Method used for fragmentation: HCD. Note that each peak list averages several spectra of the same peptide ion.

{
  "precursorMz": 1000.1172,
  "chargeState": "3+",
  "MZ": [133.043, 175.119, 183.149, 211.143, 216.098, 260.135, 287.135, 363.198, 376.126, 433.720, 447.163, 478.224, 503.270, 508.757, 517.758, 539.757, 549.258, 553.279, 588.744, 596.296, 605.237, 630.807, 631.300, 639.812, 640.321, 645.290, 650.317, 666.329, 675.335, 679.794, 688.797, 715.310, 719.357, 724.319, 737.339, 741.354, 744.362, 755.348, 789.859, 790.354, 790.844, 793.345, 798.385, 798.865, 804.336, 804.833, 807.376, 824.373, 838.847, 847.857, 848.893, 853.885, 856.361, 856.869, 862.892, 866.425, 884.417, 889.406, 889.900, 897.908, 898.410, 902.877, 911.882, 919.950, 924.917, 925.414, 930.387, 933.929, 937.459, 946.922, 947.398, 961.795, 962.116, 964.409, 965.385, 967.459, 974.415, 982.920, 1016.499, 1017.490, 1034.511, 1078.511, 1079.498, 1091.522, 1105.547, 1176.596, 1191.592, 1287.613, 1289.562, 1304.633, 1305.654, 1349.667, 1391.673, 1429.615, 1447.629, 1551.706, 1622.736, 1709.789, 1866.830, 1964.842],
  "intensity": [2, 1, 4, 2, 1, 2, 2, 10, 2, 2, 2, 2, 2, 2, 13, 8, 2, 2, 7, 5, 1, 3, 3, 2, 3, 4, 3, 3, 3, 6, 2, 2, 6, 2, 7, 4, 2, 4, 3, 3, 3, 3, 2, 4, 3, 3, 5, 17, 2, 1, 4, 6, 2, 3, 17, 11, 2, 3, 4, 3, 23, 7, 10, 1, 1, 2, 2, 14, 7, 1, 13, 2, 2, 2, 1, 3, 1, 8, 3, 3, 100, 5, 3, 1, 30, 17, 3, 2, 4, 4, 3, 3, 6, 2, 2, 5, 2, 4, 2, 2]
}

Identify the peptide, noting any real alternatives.
(itraq4)-DSRFS(ph)FPDISAC(cam)SQAAPLSSTADSTR
Conf.: very likely, 95%
Runners-up: (itraq4)-DS(ph)RFSFPDISAC(cam)SQAAPLSSTADSTR (long shot, 5%)
The site of the modification is ambiguous.

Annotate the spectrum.
Imm-C(cam) 133.043, y1+ 175.119, internal-PL-CO 183.149, internal-PL 211.143, internal-SQ 216.098, b1+ 260.135, internal-SQA 287.135, y3+ 363.198, internal-C(cam)SQ 376.126, b6-H3PO4++ 433.720, internal-AC(cam)SQ 447.163, y4+ 478.224, b3+ 503.270, y10-H2O++ 508.757, y10++ 517.758, b8-H3PO4++ 539.757, y5+ 549.258, y11++ 553.279, b8++ 588.744, b9-H3PO4++ 596.296, b10-H3PO4++ 639.812, b10-H3PO4++ M+1 640.321, b9++ 645.290, b11-H3PO4++ 675.335, b10-H2O++ 679.794, b10++ 688.797, b11-H2O++ 715.310, b5-H3PO4+ 719.357, b11++ 724.319, y7+ 737.339, b12-H3PO4++ 755.348, b13-H3PO4++ 798.865, b12++ 804.336, b12++ M+1 804.833, y8+ 824.373, b13-H2O++ 838.847, b13++ 847.857, b14-H3PO4++ 862.892, b6-H3PO4+ 866.425, b15-H3PO4++ 898.410, b14-H2O++ 902.877, b14++ 911.882, b16-H3PO4++ 933.929, y9+ 937.459, b15++ 947.398, b6+ 964.409, prec-H3PO4+++ 967.459, b16-NH3++ 974.415, b16++ 982.920, y10-H2O+ 1016.499, y10-NH3+ 1017.490, y10+ 1034.511, b8-H3PO4+ 1078.511, b8-H3PO4+ M+1 1079.498, y21++ 1091.522, y11+ 1105.547, y12+ 1176.596, b9-H3PO4+ 1191.592, y13-NH3+ 1287.613, b9+ 1289.562, y13+ 1304.633, y13+ M+1 1305.654, b11-H3PO4+ 1349.667, y14+ 1391.673, b11-H2O+ 1429.615, b11+ 1447.629, y15+ 1551.706, y16+ 1622.736, y17+ 1709.789, b16-H3PO4+ 1866.830, b16+ 1964.842

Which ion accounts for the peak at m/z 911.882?
m/z 911.882: b14++, the first 14 residues (DSRFSFPDISACSQ), charge 2+.

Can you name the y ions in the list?
y1, y3, y4, y5, y7, y8, y9, y10, y11, y12, y13, y14, y15, y16, y17 and y21.